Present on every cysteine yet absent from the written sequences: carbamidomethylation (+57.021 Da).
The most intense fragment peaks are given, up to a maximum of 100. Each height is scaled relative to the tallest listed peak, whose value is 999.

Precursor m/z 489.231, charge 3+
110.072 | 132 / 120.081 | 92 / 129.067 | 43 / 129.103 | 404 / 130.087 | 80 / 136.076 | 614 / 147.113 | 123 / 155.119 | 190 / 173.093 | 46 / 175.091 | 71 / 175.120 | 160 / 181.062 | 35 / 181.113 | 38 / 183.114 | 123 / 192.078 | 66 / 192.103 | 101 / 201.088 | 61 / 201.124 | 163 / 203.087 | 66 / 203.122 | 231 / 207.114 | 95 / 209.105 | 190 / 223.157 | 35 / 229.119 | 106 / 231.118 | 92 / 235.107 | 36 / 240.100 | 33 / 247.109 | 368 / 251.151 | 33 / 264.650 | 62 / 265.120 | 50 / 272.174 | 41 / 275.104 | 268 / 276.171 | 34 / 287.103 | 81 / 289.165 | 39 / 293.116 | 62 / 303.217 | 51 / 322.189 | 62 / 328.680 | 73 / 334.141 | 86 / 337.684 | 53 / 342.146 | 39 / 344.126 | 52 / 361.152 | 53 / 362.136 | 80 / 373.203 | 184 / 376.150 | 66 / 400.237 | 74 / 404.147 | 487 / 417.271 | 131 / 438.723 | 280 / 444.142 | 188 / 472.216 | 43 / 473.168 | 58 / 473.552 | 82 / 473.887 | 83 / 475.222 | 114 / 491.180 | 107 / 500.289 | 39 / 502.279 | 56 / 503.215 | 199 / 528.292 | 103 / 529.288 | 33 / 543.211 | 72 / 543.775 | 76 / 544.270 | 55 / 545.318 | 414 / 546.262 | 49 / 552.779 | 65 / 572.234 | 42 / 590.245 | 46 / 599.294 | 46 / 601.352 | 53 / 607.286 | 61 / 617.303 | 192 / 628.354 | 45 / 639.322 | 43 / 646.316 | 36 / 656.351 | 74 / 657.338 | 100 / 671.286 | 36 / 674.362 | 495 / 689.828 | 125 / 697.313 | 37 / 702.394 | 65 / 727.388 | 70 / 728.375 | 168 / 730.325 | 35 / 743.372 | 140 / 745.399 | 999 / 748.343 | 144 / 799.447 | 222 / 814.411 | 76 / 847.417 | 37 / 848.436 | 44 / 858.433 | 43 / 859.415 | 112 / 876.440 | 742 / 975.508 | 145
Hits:
- SQ[Ammonia-loss]YEVMAEQNRK [favoured]
Neutral mass: 1464.671 Da
Fragment ions: y1-18 (129.103), y1-17 (130.087), Imm-Y (136.076), y1 (147.113), AE-28 internal (173.093), MA-28 internal (175.091), b2-18 (181.062), AE internal (201.088), EV-28 internal (201.124), MA internal (203.087), VM-28 internal (203.122), EV internal (229.119), VM internal (231.118), Q[Ammonia-loss]Y-28 internal (247.109), y4-17^2 (264.650), YE-28 internal (265.120), Q[Ammonia-loss]Y internal (275.104), YE internal (293.116), y2 (303.217), y5-18^2 (328.680), a3 (334.141), y5^2 (337.684), b3-18 (344.126), b3 (362.136), y6^2 (373.203), Q[Ammonia-loss]YE internal (404.147), y7^2 (438.723), b4-18 (473.168), b4 (491.180), Q[Ammonia-loss]YEV internal (503.215), y4-17 (528.292), y9-18^2 (543.775), y9-17^2 (544.270), y4 (545.318), y9^2 (552.779), b5-18 (572.234), b5 (590.245), y5-18 (656.351), y5-17 (657.338), y5 (674.362), y11^2 (689.828), y6-18 (727.388), y6-17 (728.375), y6 (745.399), y7-18 (858.433), y7-17 (859.415), y7 (876.440), y8 (975.508)

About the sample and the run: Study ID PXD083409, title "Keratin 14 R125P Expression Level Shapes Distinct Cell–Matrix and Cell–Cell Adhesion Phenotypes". Origin (species): Homo sapiens. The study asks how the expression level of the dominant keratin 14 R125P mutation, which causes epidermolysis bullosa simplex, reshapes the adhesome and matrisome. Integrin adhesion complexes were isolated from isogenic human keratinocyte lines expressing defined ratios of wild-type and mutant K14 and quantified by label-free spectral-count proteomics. Sample conditions: material: integrin adhesion complexes from keratinocytes; time: 72 h culture; extract: DTBP-crosslinked integrin adhesion complex isolation, in-gel trypsin digestion. Proteins were proteolysed with trypsin. The mass spectrometer used for acquisition was Q Exactive HF.